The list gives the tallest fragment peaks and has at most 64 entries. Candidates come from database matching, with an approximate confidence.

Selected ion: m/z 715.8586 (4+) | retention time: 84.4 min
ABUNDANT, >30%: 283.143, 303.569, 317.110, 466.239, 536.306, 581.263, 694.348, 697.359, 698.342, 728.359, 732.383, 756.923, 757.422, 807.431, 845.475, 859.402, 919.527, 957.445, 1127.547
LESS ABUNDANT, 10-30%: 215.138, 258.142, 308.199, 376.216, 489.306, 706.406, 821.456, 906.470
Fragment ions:
y3 +YQR	466.239
y4 +D	581.263
y5 +I	694.348
y6 +L	807.431
y13++	756.923
b3 +SND	317.110
int(PPLLD)	536.306
y13++ isotope	757.422
Putative peptide: SNDPQM(ox)VAENFVPPLLDAVLIDYQR - 0.90
Elemental formula: C127H198N32O41S
Monoisotopic mass: 2859.4113 Da
Precursor mass error: -2.1 ppm
Source protein: Exportin-1 (XPO1, E1BE98)
Position in protein: 766-790
Stretches of unproven order: S1-D3, P4-V12, P13-V19, Y23-R25

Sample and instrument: The sample was obtained from Bos taurus. Experimental condition: strain: German Holstein; material: kidney cortex and medulla; medium: total mixed ration, 15% crude protein. Protease used: trypsin. Mass spectrometer: Q Exactive HF.